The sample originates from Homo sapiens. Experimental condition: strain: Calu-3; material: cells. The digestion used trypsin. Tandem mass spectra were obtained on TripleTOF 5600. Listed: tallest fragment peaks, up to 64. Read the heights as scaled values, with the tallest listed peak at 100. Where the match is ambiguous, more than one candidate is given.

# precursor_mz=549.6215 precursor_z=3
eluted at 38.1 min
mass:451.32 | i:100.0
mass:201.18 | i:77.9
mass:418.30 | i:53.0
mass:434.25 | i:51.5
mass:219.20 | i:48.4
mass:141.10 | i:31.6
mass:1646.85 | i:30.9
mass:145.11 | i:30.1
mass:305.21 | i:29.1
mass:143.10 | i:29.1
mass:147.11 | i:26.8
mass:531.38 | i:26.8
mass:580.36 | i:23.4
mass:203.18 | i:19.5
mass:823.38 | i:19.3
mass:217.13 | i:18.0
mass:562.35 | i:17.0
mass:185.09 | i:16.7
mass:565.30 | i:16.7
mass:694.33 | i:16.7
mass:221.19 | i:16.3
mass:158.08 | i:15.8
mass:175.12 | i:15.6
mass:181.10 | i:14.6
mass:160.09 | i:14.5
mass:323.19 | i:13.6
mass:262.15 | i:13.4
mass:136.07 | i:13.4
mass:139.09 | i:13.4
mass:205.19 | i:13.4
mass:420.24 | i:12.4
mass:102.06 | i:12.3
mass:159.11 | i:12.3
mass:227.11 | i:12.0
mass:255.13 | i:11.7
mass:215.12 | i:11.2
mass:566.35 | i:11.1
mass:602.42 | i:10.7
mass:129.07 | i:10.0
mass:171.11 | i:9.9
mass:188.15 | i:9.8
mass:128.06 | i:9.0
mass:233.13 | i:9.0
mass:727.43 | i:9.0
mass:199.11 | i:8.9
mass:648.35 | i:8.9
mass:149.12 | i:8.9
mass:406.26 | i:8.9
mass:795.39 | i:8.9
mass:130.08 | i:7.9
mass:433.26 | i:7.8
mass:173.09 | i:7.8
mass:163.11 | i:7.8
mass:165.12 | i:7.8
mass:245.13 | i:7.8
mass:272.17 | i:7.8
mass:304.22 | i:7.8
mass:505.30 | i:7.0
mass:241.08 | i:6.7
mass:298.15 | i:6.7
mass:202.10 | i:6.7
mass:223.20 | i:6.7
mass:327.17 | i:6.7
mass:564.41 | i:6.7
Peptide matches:
1. [iTRAQ8plex]-EMEEPFEK[iTRAQ8plex] (prob. 0.99)
Calculated monoisotopic mass: 1645.8483 Da
Mass error: -3.4 ppm
Bonds covered: 7 of 7
Species: Homo sapiens
Order taken from the database: none
Explained peaks:
* 305.21 = tag ion
* 406.26 = a1
* 434.25 = b1
* 451.32 = y1
* 562.35 = y2-H2O
* 565.30 = b2
* 580.36 = y2
* 694.33 = b3
* 727.43 = y3
* 823.38 = b4
* 1646.85 = prec